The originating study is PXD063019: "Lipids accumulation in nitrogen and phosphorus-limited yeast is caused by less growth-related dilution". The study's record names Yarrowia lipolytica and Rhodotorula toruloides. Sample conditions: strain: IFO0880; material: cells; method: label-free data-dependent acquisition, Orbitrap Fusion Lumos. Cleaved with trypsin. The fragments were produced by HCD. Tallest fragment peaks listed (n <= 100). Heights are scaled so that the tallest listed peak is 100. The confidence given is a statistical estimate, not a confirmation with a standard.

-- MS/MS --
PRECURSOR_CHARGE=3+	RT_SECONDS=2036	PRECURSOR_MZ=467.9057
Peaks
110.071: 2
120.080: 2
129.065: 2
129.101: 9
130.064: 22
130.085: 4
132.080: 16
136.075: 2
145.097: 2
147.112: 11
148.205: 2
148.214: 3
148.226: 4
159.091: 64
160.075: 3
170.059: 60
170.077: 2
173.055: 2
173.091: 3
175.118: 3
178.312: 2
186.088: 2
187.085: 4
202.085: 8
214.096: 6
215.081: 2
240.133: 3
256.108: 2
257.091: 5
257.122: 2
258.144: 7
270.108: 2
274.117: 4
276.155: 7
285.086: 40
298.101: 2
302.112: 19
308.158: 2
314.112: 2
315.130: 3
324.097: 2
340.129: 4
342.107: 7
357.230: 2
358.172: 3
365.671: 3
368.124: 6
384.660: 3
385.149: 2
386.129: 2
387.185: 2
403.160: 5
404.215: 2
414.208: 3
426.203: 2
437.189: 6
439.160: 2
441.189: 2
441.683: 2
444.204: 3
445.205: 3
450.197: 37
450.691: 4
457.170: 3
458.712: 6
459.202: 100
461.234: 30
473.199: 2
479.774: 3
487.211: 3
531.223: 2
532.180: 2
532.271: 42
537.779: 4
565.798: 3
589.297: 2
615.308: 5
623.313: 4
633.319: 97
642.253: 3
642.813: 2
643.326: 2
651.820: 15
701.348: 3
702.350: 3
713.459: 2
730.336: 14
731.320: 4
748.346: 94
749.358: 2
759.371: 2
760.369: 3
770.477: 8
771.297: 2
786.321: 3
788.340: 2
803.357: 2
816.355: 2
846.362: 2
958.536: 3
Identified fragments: 147.11 y1 | 713.46 y6 | 357.23 y6^2 | 770.48 y7 | 958.54 y9 | 479.77 y9^2 | 565.80 y11^2 | 623.31 y12^2 | 651.82 y13^2 | 786.32 b9 | 130.09 y1-17 | 642.81 y13-18^2 | 129.10 a2
Call: VGDGDGMGPEIVKK, 0.90
Chemical formula: C59H100N16O21S
Precursor mass error: -1.2 ppm
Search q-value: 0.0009
Measured neutral mass: 1400.695 Da